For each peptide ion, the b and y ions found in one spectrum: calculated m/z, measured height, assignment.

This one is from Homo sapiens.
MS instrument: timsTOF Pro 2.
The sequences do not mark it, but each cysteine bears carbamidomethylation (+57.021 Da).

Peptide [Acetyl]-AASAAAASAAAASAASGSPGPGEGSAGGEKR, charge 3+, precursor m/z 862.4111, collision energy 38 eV
272.12: 13 <b3>;
303.21: 21 <y2>;
343.16: 55 <b4>;
414.20: 88 <b5>;
485.24: 97 <b6>;
546.30: 8 <y5>;
556.27: 76 <b7>;
599.79: 32 <y13^2+>;
617.34: 16 <y6>;
643.30: 56 <b8>;
643.31: 25 <y14^2+>;
671.82: 29 <y15^2+>;
714.34: 16 <b9>;
715.34: 32 <y16^2+>;
750.86: 19 <y17^2+>;
761.39: 25 <y8>;
785.38: 20 <b10>;
786.37: 16 <y18^2+>;
829.89: 41 <y19^2+>;
856.42: 57 <b11>;
865.41: 40 <y20^2+>;
900.93: 29 <y21^2+>;
927.45: 4 <b12>;
936.45: 40 <y22^2+>;
971.96: 41 <y23^2+>;
1014.49: 14 <b13>;
1015.48: 62 <y24^2+>;
1044.51: 4 <y11>;
1051.00: 63 <y25^2+>;
1086.52: 100 <y26^2+>;
1101.53: 15 <y12>;
1122.04: 96 <y27^2+>;
1156.56: 14 <b15>;
1157.55: 19 <y28^2+>;
1198.58: 14 <y13>;
1201.07: 35 <y29^2+>;
1285.61: 10 <y14>;
1571.74: 8 <y18>

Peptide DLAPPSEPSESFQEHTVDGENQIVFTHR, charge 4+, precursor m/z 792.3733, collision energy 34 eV
229.12: 67 <b2>;
280.65: 13 <y4^2+>;
300.16: 59 <b3>;
312.18: 6 <y2>;
330.18: 17 <y5^2+>;
386.73: 8 <y6^2+>;
397.21: 21 <b4>;
413.23: 28 <y3>;
450.76: 16 <y7^2+>;
494.26: 12 <b5>;
507.78: 19 <y8^2+>;
560.29: 77 <y4>;
581.29: 2 <b6>;
600.81: 18 <y10^2+>;
659.36: 100 <y5>;
707.86: 16 <y12^2+>;
710.34: 24 <b7>;
758.38: 20 <y13^2+>;
772.45: 44 <y6>;
826.91: 2 <y14^2+>;
891.43: 8 <y15^2+>;
900.51: 15 <y7>;
955.46: 15 <y16^2+>;
983.94: 13 <b18^2+>;
1014.55: 8 <y8>;
1072.51: 13 <y18^2+>;
1137.03: 10 <y19^2+>;
1180.55: 11 <y20^2+>;
1198.02: 19 <b22^2+>;
1200.61: 11 <y10>;
1229.08: 22 <y21^2+>;
1254.56: 10 <b23^2+>;
1257.56: 2 <b12>;
1293.60: 5 <y22^2+>;
1385.62: 13 <b13>;
1385.64: 9 <y24^2+>;
1414.71: 6 <y12>

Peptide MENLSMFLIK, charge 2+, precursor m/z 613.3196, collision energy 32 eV
260.20: 33 <y2>;
261.09: 73 <b2>;
373.28: 50 <y3>;
375.13: 100 <b3>;
520.35: 41 <y4>;
575.25: 41 <b5>;
651.39: 48 <y5>;
706.29: 35 <b6>;
738.42: 67 <y6>;
851.51: 37 <y7>;
965.55: 61 <y8>;
966.44: 85 <b8>;
1079.53: 20 <b9>;
1094.59: 87 <y9>

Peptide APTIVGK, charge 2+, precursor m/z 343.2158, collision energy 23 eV
303.20: 53 <y3>;
416.29: 23 <y4>;
517.33: 100 <y5>;
539.32: 4 <b6>;
614.39: 29 <y6>

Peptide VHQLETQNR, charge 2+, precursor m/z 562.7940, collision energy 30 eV
237.13: 33 <b2>;
289.16: 3 <y2>;
365.19: 20 <b3>;
417.22: 3 <y3>;
478.28: 7 <b4>;
518.27: 13 <y4>;
607.32: 6 <b5>;
647.31: 23 <y5>;
708.37: 2 <b6>;
760.39: 45 <y6>;
836.43: 1 <b7>;
888.45: 100 <y7>;
950.47: 1 <b8>;
1025.51: 2 <y8>